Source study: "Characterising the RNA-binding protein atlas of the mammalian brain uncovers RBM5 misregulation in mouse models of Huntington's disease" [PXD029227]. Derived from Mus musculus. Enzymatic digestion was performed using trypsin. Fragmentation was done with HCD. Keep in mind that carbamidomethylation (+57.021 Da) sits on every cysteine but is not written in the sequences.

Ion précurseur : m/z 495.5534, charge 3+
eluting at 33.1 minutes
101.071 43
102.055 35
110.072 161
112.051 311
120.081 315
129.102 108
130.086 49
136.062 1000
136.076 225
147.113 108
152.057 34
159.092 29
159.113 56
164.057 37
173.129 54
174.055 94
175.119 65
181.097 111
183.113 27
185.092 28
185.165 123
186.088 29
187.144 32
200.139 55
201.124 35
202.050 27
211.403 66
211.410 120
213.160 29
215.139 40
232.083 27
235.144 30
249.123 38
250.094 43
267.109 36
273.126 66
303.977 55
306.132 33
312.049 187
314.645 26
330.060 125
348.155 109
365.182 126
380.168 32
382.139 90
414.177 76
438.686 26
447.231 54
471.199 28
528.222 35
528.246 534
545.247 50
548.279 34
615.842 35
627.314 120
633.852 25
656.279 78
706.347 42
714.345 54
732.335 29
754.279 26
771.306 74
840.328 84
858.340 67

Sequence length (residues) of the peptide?
It has 12 residues.

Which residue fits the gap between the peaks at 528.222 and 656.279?
The gap is 128.057, which matches glutamine (Q), residue mass 128.059.

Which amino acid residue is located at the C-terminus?
Lysine, K.

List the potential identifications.
FEHGGQDSVYW(diox)K
How sure: strong

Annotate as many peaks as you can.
{"528.246": "y3", "120.081": "Imm-F", "136.076": "Imm-Y", "110.072": "Imm-H", "365.182": "y2", "627.314": "y4", "348.155": "y2-NH3", "147.113": "y1", "129.102": "y1-H2O", "840.328": "b8-H2O", "656.279": "b6", "414.177": "b3", "771.306": "b7", "858.340": "b8", "714.345": "y5", "130.086": "y1-NH3", "101.071": "Imm-Q", "249.123": "a2", "102.055": "Imm-E", "528.222": "b5", "380.168": "internal HGGQ", "159.092": "Imm-W", "471.199": "b4", "754.279": "b7-NH3"}

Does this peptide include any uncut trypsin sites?
Missed sites: 0.